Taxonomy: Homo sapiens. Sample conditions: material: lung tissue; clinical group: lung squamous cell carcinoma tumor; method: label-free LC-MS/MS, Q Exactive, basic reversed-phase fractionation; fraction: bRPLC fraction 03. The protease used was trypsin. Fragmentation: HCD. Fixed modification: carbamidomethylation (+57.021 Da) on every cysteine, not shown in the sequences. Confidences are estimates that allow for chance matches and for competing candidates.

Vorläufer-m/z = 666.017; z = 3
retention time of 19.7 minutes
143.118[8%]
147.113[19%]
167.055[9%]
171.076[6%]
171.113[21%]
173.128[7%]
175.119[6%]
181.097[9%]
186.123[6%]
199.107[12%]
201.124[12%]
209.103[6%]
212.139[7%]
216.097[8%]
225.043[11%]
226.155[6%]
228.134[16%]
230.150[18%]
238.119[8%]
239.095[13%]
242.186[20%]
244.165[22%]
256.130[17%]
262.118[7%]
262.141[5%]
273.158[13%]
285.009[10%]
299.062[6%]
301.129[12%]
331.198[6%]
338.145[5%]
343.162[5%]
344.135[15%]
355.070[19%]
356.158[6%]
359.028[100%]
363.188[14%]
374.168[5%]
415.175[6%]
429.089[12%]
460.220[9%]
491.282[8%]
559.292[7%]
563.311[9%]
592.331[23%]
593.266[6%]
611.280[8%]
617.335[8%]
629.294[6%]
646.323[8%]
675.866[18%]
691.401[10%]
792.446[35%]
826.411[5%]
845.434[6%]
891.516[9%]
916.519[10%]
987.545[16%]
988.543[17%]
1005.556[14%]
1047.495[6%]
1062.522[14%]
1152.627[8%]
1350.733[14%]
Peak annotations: 147.11 = y1 | 216.10 = int. TGG | 256.13 = b2-NH3 | 262.14 = y2 | 273.16 = b2 | 331.20 = int. TKT | 343.16 = b3-NH3 | 363.19 = y3 | 460.22 = int. PTFN | 491.28 = y4 | 559.29 = int. PTFNV | 592.33 = y5 | 629.29 = b7-NH3 | 646.32 = b7 | 675.87 = y12^2 | 691.40 = y6 | 792.45 = y7 | 826.41 = b9-H2O | 891.52 = y8 | 987.55 = y9-H2O | 988.54 = y9-NH3 | 1005.56 = y9 | 1152.63 = y10 | 1350.73 = y12
Putative peptide: (carb)-TKSTGGAPTFNVTVTKTDK (99%)
Modifications: carbamylation on the N-terminus; Theoretical neutral mass: 1995.0273 Da; Share of listed intensity explained: 37%; Bond coverage: 12 of 18; Protein: Profilin-1 (PFN1, P07737); Measured neutral mass: 1995.029 Da